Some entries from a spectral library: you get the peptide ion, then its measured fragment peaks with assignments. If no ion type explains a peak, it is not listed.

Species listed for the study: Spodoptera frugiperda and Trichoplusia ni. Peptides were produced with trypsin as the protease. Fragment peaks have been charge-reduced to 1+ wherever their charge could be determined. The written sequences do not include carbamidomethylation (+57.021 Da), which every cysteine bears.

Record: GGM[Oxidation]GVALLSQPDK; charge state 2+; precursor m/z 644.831
[
- 129.1025 <56> (y1-H2O)
- 147.1125 <81> (y1)
- 262.0863 <73> (b3)
- 319.1071 <90> (b4)
- 354.1793 <99> (b5-CH4SO)
- 359.1924 <815> (y3)
- 390.1804 <264> (a5)
- 418.1739 <89> (b5)
- 574.2845 <123> (y5)
- 687.3689 <301> (y6)
- 800.4553 <210> (y7)
- 871.4922 <999> (y8)
- 1027.5853 <346> (y10)
]
Estimated confidence: 0.99

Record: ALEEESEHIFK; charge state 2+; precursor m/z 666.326
[
- 129.1025 <109> (y1-H2O)
- 130.0865 <65> (y1-NH3)
- 147.1132 <167> (y1)
- 157.1339 <889> (a2)
- 185.1286 <498> (b2)
- 215.1398 <92> (internal-LE-CO)
- 241.0819 <86> (internal-EE-H2O)
- 243.1337 <85> (internal-LE)
- 259.0936 <99> (internal-EE)
- 294.1822 <202> (y2)
- 314.1711 <87> (b3)
- 407.2651 <101> (y3)
- 544.3239 <222> (y4)
- 760.4000 <415> (y6)
- 871.4299 <78> (y7-H2O)
- 889.4422 <417> (y7)
- 925.3889 <95> (b8)
- 1000.4720 <163> (y8-H2O)
- 1018.4835 <671> (y8)
- 1129.5182 <581> (y9-H2O)
- 1147.5273 <999> (y9)
- 1260.6165 <101> (y10)
]
Estimated confidence: 0.99

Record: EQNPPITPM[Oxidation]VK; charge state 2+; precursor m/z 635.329
[
- 147.1132 <14> (y1)
- 184.1086 <24> (internal-NP-CO)
- 212.1033 <47> (internal-NP)
- 240.0983 <163> (b2-H2O)
- 241.0801 <36> (b2-NH3)
- 245.0957 <18> (internal-PM[Oxidation])
- 258.1088 <141> (b2)
- 308.1974 <20> (internal-PPI)
- 344.1637 <15> (internal-PM[Oxidation]V)
- 354.1411 <128> (b3-H2O)
- 355.1248 <27> (b3-NH3)
- 372.1513 <46> (b3)
- 409.2474 <34> (internal-PPIT)
- 426.2717 <70> (y4-CH4SO)
- 490.2695 <242> (y4)
- 527.3202 <41> (y5-CH4SO)
- 591.3185 <154> (y5)
- 704.4011 <50> (y6)
- 737.4566 <135> (y7-CH4SO)
- 801.4549 <477> (y7)
- 834.5093 <352> (y8-CH4SO)
- 880.5032 <20> (y8-H2O)
- 898.5079 <999> (y8)
- 948.5516 <64> (y9-CH4SO)
- 995.5277 <13> (y9-NH3)
- 1012.5513 <138> (y9)
]
Estimated confidence: 0.99

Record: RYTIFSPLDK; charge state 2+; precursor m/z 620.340
[
- 129.1026 <39> (y1-H2O)
- 130.0865 <38> (y1-NH3)
- 147.1131 <74> (y1)
- 262.1402 <150> (y2)
- 326.1714 <58> (internal-PLD)
- 472.2775 <90> (y4)
- 534.3049 <48> (b4)
- 559.3104 <30> (y5)
- 611.3370 <25> (p-H2O²⁺)
- 681.3729 <88> (b5)
- 740.4109 <57> (a6)
- 750.3925 <140> (b6-H2O)
- 768.4054 <294> (b6)
- 950.5480 <161> (a8)
- 978.5437 <151> (b8)
- 1093.5685 <238> (b9)
- 1239.6746 <999> (p)
]
Estimated confidence: 0.99

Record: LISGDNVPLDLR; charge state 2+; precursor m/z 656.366
[
- 175.1191 <144> (y1)
- 199.1801 <363> (a2)
- 201.1237 <45> (internal-IS)
- 227.1753 <75> (b2)
- 288.2040 <324> (y2)
- 613.3706 <430> (y5)
- 826.4731 <66> (y7)
- 998.5460 <60> (y9)
- 1085.5641 <999> (y10)
]
Estimated confidence: 0.99